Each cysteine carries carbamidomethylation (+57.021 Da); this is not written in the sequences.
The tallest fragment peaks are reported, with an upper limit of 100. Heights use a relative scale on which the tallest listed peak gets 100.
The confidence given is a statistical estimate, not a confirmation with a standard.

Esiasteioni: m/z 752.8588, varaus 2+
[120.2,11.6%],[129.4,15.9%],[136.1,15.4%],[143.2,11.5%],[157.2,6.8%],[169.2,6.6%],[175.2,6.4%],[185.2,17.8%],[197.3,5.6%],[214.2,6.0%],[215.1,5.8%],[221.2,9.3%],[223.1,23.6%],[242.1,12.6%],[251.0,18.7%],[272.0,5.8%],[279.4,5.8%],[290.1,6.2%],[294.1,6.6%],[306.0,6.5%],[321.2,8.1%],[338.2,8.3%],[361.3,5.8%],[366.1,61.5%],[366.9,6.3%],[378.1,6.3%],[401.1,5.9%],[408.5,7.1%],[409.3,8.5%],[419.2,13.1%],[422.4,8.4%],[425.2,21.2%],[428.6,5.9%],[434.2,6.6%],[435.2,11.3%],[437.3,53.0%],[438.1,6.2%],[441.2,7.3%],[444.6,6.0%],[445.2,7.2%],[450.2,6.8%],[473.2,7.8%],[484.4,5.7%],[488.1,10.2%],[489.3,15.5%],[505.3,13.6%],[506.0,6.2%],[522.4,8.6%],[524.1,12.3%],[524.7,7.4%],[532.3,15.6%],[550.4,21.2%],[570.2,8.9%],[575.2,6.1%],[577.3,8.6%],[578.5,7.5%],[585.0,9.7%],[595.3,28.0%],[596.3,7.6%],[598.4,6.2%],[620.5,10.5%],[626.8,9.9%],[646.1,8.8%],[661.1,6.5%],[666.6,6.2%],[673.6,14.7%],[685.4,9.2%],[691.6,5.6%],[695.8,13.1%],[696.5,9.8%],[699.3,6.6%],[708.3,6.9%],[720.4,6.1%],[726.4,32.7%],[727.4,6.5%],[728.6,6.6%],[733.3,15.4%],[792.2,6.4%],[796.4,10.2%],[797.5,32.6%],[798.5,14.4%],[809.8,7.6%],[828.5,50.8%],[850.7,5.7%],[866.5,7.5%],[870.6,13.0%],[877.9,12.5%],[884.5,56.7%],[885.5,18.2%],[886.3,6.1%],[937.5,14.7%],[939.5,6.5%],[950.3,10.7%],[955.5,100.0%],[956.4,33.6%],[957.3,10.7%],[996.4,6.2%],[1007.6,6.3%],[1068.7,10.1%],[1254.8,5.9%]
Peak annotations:
m/z 175.2: y1 +R
m/z 425.2: y3 +SY
m/z 595.3: y5 +AV
m/z 726.4: y6 +M
m/z 797.5: y7 +A
m/z 884.5: y8 +S
m/z 955.5: y9 +A
m/z 1068.7: y10 +I
m/z 1254.8: y12 +DA
m/z 251.0: b2 +SY
m/z 366.1: b3 +D
m/z 437.3: b4 +A
m/z 550.4: b5 +I
m/z 157.2: y1-H2O
m/z 321.2: y2-NH3
m/z 577.3: y5-H2O
m/z 866.5: y8-H2O
m/z 937.5: y9-H2O
m/z 419.2: b4-H2O
m/z 532.3: b5-H2O
m/z 223.1: a2
m/z 409.3: a4
m/z 522.4: a5
m/z 338.2: y2 or a3
m/z 136.1: Y immonium
m/z 438.1: b4 isotope
m/z 596.3: y5 isotope
m/z 727.4: y6 isotope
m/z 798.5: y7 isotope
m/z 885.5: y8 isotope
m/z 956.4: y9 isotope
Candidate: SYDAIASAMAVSYR
Match confidence: 99%
Modified residues: none; Calculated monoisotopic mass: 1503.7028 Da; Precursor mass error: +0.2 ppm; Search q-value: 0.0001; Precursor neutral mass: 1503.703 Da; Residues the ladder does not order: S1-Y2, A10-V11, S12-Y13

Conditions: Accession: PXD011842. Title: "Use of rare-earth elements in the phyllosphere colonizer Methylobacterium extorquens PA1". The material is from Methylorubrum extorquens PA1. Recorded for this sample: strain: PA1; material: bacterial cells. The proteins underwent trypsin digestion. Instrument: Orbitrap Fusion; fragmentation: HCD. MS2 resolution: low (0.5 m/z tolerance).